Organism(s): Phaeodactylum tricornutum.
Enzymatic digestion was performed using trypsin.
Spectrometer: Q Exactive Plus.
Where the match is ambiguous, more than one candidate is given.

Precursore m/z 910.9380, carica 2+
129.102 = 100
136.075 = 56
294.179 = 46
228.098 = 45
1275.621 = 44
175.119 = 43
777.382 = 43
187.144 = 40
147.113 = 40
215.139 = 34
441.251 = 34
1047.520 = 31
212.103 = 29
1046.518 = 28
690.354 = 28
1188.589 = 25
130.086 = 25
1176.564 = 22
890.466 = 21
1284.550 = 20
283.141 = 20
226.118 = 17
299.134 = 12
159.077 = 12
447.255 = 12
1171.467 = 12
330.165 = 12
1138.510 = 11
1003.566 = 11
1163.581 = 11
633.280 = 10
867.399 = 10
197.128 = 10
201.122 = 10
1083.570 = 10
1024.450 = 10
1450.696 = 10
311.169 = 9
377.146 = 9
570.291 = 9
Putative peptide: GTSGDKSYEVNIEFFK (confidence 0.99)
Mods: none | Calculated monoisotopic mass: 1819.8628 Da | Mass error: -0.8 ppm | Intensity explained: 48% | Backbone bonds with an ion: 9 of 15 | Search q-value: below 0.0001 | Source protein: CS domain-containing protein (PHATRDRAFT_42757, B7FPF4) | Protein's organism: Phaeodactylum tricornutum | Observed mass: 1819.861 Da
Interpreted peaks: 147.113 is y1 +K, 294.179 is y2 +F, 441.251 is y3 +F, 570.291 is y4 +E, 1188.589 is y9, 1275.621 is y10 +S, 159.077 is b2 +GT, 633.280 is b7, 1024.450 is b10 +YEV, 1138.510 is b11 +N, 129.102 is y1-H2O, 130.086 is y1-NH3, 228.098 is b3-H2O, 136.075 is imm. Y